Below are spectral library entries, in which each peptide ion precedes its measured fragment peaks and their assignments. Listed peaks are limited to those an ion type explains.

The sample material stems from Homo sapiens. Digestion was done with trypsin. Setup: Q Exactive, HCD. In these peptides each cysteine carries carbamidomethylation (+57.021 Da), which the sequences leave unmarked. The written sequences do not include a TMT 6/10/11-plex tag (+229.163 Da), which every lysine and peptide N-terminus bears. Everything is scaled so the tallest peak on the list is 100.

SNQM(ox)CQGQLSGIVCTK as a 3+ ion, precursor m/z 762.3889
133.043 16 imm(C(cam))
186.087 19 internal QG
230.170 91 whole tag
258.145 14 internal LSG
289.096 18 internal CQ
310.175 5 y3-H2O(2+)
317.202 6 b1
346.119 7 internal CQG
376.276 86 y1
431.246 22 b2
477.324 70 y2
531.309 6 a3
559.299 53 b3
619.343 6 y3-H2O
637.354 100 y3
642.342 19 b4-CH4SO
689.314 6 b4-NH3
706.340 69 b4
736.422 90 y4
741.057 5 parent-CH4SO(3+)
802.372 15 b5-CH4SO
849.514 6 y5
866.367 24 b5
906.531 30 y6
930.435 6 b6-CH4SO
987.452 16 b7-CH4SO
993.560 37 y7
994.430 26 b6
1051.449 14 b7
1106.646 16 y8
1115.511 20 b8-CH4SO
1179.511 16 b8
Conf.: confident

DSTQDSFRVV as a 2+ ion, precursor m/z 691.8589
120.081 29 imm(F)
217.154 4 y2
230.170 100 whole tag
345.197 36 b1
356.229 6 y3-NH3
373.255 3 y3
391.208 6 internal SFR
404.236 4 a2
432.229 13 b2
515.267 4 b3-H2O
520.323 5 y4
533.277 18 b3
583.786 38 b8(2+)
607.357 87 y5
643.321 5 b4-H2O
661.336 16 b4
682.850 4 parent-H2O(2+)
683.343 6 parent-NH3(2+)
704.375 5 y6-H2O
776.363 68 b5
845.378 9 b6-H2O
863.395 28 b6
951.489 5 y8
982.469 4 a7
992.455 4 b7-H2O
1010.458 7 b7
1038.520 37 y9
1149.539 7 b8-NH3
Conf.: confident

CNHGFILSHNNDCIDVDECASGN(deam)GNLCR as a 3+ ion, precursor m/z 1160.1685
175.119 9 y1
224.115 6 internal NH-CO
230.170 12 whole tag
252.110 7 internal NH
349.665 15 b4(2+)
390.202 7 b1
423.200 45 b5(2+)
479.743 13 b6(2+)
504.243 15 b2
619.297 100 y5
641.303 12 b3
705.346 8 b10(2+)
819.886 12 b12(2+)
845.391 32 b5
878.375 11 y8
958.475 29 b6
1071.560 10 b7
1221.458 10 y11-NH3
1567.617 24 y14
Conf.: confident

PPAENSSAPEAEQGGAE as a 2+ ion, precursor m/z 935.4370
148.061 13 y1
186.087 10 internal QG
199.107 17 internal PE-CO
201.087 10 y2-H2O
227.103 47 internal PE
230.170 44 whole tag
258.108 8 y3-H2O
280.130 7 internal PAE-H2O
298.140 39 internal PAE
427.183 11 internal PEAE
443.188 11 y5-H2O
495.313 11 b3
555.242 18 internal PEAEQ
624.354 17 b4
738.397 14 b5
825.431 35 b6
894.450 32 b7-H2O
912.466 71 b7
955.503 55 a8
983.498 100 b8
1080.562 9 b9
1209.590 41 b10
1409.676 15 b12
Conf.: confident

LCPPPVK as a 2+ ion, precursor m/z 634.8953
133.043 2 imm(C(cam))
167.118 1 internal PP-CO
195.114 4 internal PP
197.129 1 internal PV
230.171 100 whole tag
315.260 23 a1
335.229 14 y4(2+)
343.255 42 b1
355.144 6 internal CPP
376.277 44 y1
383.756 2 y5(2+)
475.291 24 a2
475.346 4 y2
503.286 47 b2
572.399 40 y3
600.339 5 b3
651.440 1 y4-H2O
669.451 57 y4
766.505 54 y5
893.518 1 b6
926.537 9 y6
Conf.: confident